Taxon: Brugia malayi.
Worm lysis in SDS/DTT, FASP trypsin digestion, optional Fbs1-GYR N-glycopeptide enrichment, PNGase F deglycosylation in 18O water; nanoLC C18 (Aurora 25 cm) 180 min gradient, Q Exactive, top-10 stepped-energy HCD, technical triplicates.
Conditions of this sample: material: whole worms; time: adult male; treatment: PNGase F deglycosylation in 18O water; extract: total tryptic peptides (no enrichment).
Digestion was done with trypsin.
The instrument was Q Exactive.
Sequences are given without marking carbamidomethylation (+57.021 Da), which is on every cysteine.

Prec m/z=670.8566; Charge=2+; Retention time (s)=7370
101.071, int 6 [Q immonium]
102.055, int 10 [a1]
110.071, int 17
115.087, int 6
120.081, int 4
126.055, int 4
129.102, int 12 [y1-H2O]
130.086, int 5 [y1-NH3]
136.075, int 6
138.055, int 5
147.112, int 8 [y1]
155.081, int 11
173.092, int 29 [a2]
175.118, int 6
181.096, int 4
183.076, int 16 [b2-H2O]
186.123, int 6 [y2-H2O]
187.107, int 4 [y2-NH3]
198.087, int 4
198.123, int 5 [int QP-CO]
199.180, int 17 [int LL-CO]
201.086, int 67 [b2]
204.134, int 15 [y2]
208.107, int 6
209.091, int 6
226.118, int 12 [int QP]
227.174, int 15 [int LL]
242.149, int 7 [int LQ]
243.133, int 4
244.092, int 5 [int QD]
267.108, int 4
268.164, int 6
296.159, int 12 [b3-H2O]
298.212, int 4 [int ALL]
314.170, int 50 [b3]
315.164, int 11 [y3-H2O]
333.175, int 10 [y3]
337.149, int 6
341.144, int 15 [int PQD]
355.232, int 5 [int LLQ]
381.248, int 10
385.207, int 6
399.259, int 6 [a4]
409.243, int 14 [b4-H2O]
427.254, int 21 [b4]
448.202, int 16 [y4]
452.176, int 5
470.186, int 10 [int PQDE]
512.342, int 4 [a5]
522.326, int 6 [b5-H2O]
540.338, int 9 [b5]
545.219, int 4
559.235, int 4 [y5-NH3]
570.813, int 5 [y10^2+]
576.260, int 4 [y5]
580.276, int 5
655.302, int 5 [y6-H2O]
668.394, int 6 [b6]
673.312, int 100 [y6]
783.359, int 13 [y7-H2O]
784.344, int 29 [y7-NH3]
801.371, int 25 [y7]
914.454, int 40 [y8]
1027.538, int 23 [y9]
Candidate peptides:
1. EALLLQPQDEGK (99%)
Mods: none
Elemental formula: C58H97N15O21
Calculated mass: 1339.6983 Da
Precursor error: +0.2 ppm
Bond coverage: 10 of 11
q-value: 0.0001
Source protein: Prion-like-, putative (Bma-ketn-1, A0A4E9FQM8)
Observed mass: 1339.699 Da
Order not shown by the fragments: E1-A2